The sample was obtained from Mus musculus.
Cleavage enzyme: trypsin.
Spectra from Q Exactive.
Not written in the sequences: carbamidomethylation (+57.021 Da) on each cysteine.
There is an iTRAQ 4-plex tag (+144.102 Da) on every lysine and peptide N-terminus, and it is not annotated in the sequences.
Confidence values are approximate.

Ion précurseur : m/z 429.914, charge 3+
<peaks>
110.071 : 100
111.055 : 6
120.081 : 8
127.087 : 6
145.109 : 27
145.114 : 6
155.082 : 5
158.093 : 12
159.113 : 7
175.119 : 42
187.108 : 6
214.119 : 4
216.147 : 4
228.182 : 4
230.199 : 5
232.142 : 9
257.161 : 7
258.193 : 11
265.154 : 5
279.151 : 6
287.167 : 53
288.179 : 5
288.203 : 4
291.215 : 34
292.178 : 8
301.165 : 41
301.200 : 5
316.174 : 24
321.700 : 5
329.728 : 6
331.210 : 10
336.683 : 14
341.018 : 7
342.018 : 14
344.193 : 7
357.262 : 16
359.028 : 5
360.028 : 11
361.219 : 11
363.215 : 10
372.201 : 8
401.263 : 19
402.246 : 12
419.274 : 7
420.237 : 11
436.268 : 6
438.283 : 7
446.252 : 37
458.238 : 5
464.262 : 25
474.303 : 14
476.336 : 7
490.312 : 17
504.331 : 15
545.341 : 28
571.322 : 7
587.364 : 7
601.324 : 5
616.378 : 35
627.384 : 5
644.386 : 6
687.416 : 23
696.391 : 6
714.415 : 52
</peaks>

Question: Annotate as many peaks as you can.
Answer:
- y1 +R, 175.12
- y3 +SV, 361.22
- y4 +L, 474.30
- y5 +A, 545.34
- y6 +A, 616.38
- y7 +A, 687.42
- b1 +F, 292.18
- b2 +A, 363.22
- b3 +T, 464.26
- b4 +H, 601.32
- b4²⁺, 301.17
- b5²⁺ +A, 336.68
- b6²⁺ +A, 372.20
- y1-NH3, 158.09
- y2-NH3, 257.16
- y3-NH3, 344.19
- b3-H2O, 446.25
- a3, 436.27
- SV-CO internal, 159.11
- SV internal, 187.11
- AAA internal, 214.12
- imm. H, 110.07
- imm. F, 120.08
- tag ion, 145.11

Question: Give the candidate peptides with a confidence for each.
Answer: FATHAAALSVR
Probability: 99%

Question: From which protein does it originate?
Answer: Splicing factor, proline- and glutamine-rich (Sfpq, Q8VIJ6), residues 358 to 368.

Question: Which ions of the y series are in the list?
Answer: y1, y3, y4, y5, y6 and y7.